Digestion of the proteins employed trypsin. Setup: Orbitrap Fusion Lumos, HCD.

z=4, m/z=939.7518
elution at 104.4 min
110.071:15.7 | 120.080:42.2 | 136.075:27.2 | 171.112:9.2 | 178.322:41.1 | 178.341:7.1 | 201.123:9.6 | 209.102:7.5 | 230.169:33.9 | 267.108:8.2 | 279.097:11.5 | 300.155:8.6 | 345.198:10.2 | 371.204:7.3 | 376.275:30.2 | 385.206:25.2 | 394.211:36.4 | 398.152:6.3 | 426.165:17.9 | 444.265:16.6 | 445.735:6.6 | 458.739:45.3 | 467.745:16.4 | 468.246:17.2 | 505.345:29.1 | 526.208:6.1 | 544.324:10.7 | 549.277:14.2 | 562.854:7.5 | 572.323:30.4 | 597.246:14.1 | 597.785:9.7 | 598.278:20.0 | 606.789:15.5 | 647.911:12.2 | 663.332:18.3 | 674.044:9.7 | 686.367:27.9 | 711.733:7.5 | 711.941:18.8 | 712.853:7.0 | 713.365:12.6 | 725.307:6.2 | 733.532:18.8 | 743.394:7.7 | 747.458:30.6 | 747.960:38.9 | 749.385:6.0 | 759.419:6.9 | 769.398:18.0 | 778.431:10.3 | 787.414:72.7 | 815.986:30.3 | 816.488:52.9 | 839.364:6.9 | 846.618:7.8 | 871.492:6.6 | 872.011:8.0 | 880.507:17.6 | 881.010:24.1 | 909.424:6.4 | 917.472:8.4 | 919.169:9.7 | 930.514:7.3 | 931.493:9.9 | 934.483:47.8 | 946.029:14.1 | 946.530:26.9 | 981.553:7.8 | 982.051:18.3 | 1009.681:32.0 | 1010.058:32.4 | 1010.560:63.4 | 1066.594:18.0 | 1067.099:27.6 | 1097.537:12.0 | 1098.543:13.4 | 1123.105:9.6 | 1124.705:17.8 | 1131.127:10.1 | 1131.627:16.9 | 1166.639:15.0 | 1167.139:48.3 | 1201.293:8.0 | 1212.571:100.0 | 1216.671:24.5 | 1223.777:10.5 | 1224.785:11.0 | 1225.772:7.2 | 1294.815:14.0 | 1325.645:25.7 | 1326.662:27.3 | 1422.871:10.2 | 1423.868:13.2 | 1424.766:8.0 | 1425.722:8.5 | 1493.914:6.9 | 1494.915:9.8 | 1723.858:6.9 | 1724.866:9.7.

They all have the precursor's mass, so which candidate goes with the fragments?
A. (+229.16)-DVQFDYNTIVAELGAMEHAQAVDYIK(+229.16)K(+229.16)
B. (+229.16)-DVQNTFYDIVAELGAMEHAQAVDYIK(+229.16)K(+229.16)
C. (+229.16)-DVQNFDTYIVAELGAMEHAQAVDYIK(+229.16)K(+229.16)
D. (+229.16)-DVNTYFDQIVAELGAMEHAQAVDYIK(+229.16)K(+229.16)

Answer: B
Tally of matched b and y ions: 28 for A, 32 for B, 29 for C and 27 for D.

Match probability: 99%
Peak identities: y1 376.28, y2 733.53, y3 846.62, y4 1009.68, y4^2 505.35, y5 1124.71, y5^2 562.85, y6 1223.78, y7 1294.82, y7^2 647.91, y8 1422.87, y8^2 711.94, y9 1493.91, y9^2 747.46, y10^2 815.99, y10^3 544.32, y11^2 880.51, y12^2 946.03, y13^2 981.55, y14^2 1010.06, y15^2 1066.59, y16^2 1131.13, y17^2 1166.64, b1 345.20, b2 444.27, b3 572.32, b4 686.37, b5 787.41, b6 934.48, b7 1097.54, b8 1212.57, b9 1325.65, b5-H2O 769.40, a5 759.42, int VA 171.11, int HA 209.10, int EH 267.11, int YD 279.10, int VAE 300.16, int MEH 398.15, int FYD 426.17, H immonium 110.07, F immonium 120.08, Y immonium 136.08, whole tag 230.17, y9^2+i 747.96, y10^2+i 816.49, y11^2+i 881.01, y12^2+i 946.53, y14^2+i 1010.56, y15^2+i 1067.10, b7+i 1098.54, y16^2+i 1131.63, y6+i 1224.79, y8+i 1423.87, y9+i 1494.92